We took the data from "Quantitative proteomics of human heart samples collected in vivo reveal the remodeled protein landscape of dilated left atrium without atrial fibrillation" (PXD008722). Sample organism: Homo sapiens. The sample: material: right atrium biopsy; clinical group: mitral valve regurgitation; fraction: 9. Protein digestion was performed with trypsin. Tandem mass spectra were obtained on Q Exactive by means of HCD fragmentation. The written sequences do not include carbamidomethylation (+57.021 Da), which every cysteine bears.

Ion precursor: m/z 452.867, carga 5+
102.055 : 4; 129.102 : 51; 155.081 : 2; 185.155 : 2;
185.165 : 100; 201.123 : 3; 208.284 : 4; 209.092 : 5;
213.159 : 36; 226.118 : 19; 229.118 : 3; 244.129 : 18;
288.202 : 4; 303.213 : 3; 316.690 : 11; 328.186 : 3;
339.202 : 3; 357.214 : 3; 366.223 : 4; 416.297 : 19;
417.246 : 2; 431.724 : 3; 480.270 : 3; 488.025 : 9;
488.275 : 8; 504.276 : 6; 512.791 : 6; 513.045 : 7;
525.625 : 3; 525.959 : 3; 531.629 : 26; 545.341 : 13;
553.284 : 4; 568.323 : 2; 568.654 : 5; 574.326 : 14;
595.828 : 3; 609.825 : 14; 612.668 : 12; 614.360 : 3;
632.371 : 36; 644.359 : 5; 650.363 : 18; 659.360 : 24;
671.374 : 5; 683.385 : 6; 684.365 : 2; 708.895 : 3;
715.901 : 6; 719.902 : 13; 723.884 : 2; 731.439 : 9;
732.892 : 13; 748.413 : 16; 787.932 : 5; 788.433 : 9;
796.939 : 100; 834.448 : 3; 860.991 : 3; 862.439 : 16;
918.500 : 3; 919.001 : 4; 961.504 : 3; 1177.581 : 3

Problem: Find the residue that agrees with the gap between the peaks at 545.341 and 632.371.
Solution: The residue matching the gap of 87.030 is serine (S), residue mass 87.032.

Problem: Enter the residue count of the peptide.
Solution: Its length is 20 residues.

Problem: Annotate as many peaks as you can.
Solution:
  102.055 immonium E
  129.102 y1-H2O
  155.081 internal PG
  185.165 a2
  201.123 internal LD-CO
  213.159 b2
  229.118 internal LD
  244.129 internal DK
  303.213 y2
  316.690 y5^2+
  328.186 internal VLD
  357.214 internal LDK
  366.223 y6^2+
  416.297 y3
  480.270 y12^3+
  531.629 y14^3+
  545.341 y4
  574.326 y15^3+
  612.668 y16^3+
  614.360 y5-H2O
  632.371 y5
  650.363 y17^3+
  671.374 y11^2+
  683.385 y18^3+
  719.902 y12^2+
  731.439 y6
  748.413 y13^2+
  787.932 y14-H2O^2+
  788.433 y14-NH3^2+
  796.939 y14^2+
  860.991 y15^2+
  918.500 y16^2+
  919.001 y16^2+ M+1

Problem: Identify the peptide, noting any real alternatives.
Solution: VLVLDKPGPPRDLEVSEIRK
Conf.: 0.99

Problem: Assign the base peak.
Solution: Peak m/z 185.165 -> a2: the first 2 residues (VL), charge 1+, minus CO.

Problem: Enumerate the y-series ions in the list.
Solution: y2, y3, y4, y5, y6, y11, y12, y13, y14, y15, y16, y17 and y18.